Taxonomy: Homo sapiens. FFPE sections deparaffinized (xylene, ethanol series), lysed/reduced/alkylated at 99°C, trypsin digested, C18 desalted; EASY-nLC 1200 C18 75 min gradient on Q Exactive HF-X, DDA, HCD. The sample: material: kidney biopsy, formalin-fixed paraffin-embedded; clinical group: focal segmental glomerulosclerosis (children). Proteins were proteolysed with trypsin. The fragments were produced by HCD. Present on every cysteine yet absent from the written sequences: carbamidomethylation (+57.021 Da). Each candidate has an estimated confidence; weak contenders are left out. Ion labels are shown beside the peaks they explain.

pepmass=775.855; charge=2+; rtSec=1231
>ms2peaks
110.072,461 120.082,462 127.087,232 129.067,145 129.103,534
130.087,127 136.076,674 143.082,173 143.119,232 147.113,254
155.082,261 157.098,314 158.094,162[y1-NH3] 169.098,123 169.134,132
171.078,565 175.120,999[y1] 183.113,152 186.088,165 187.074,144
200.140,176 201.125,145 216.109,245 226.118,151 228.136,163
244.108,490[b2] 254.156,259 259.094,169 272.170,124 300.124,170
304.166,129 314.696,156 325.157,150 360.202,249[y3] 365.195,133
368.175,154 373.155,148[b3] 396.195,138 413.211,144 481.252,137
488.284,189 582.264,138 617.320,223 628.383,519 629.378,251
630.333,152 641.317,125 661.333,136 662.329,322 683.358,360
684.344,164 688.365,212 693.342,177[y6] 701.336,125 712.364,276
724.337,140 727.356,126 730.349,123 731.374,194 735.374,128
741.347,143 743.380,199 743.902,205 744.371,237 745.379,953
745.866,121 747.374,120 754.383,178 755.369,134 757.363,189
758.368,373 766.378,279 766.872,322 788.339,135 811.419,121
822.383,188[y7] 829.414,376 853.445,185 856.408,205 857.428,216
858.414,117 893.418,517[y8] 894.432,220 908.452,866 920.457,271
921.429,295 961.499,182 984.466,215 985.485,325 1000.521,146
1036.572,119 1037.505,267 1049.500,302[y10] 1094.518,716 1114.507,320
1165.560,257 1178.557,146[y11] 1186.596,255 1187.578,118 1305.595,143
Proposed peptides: {"GWEEGVAQ[Deamidated]M[Oxidation]SVGQR": "85%", "other": "15%"}
Mods: deamidation on Q8 and oxidation on M9; Formula: C64H99N19O24S; Monoisotopic mass: 1549.6831 Da; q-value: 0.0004; Species: Homo sapiens; Observed mass: 1549.695 Da; Stretches of unproven order: G1-W2, G5-V6, M9-V11, G12-Q13